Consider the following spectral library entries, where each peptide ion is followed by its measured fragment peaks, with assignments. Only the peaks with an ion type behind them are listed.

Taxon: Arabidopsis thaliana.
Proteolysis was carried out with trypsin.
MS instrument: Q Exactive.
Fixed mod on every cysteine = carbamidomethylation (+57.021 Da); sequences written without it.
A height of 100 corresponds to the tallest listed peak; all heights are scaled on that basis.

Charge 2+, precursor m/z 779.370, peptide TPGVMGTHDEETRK
110.072   4 immonium H
129.103   13 y1-H2O
155.082   28 internal-PG
171.113   23 a2
199.108   19 b2
238.119   10 b3-H2O
254.150   36 internal-PGV
256.130   74 b3
327.204   57 a4
355.198   28 b4
404.261   31 y3
536.763   31 y9²⁺
602.274   26 y10²⁺
662.345   37 y5
680.317   24 y12²⁺
728.851   46 y13²⁺
770.870   4 parent-NH3²⁺
777.379   27 y6
914.430   23 y7
1015.489   8 y8
1072.502   78 y9
1203.549   100 y10
1359.632   33 y12
Match probability: 99%

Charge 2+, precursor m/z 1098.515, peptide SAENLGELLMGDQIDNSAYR
159.077   13 b2
175.119   20 y1
200.139   5 internal-NL-CO
226.082   7 internal-EN-H2O
228.134   9 internal-NL
244.093   13 internal-EN
288.117   9 b3
300.157   8 internal-LGE
338.181   7 y2
402.161   13 b4
409.219   2 y3
414.200   4 internal-ENLG
496.247   5 y4
498.223   8 b5-NH3
515.248   17 b5
555.242   8 b6-NH3
593.272   2 y5-NH3
610.295   76 y5
684.286   14 b7-NH3
725.322   19 y6
797.376   11 b8-NH3
838.409   11 y7
949.437   9 y8-NH3
966.466   56 y8
1081.484   9 y9
1138.513   100 y10
1269.553   89 y11
1382.643   63 y12
1495.720   38 y13
1624.760   10 y14
1681.792   49 y15
Match probability: 99%

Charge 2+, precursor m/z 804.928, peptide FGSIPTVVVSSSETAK
120.081   44 immonium F
129.102   24 y1-H2O
130.086   3 y1-NH3
147.113   9 y1
171.112   9 internal-PT-CO
177.102   2 a2
181.097   24 internal-PT-H2O
199.108   21 internal-PT
200.140   27 y2-H2O
201.124   4 y2-NH3
205.097   60 b2
274.118   92 b3-H2O
280.165   32 internal-SIP-H2O
292.129   78 b3
298.176   31 internal-SIP
319.197   10 y3
387.201   3 b4-H2O
397.245   36 internal-PTVV
535.271   10 y5
622.308   15 y6
709.339   56 y7
808.403   50 y8
907.474   43 y9
1006.546   19 y10
1107.587   14 y11
1186.622   5 y12-H2O
1204.643   100 y12
Match probability: 99%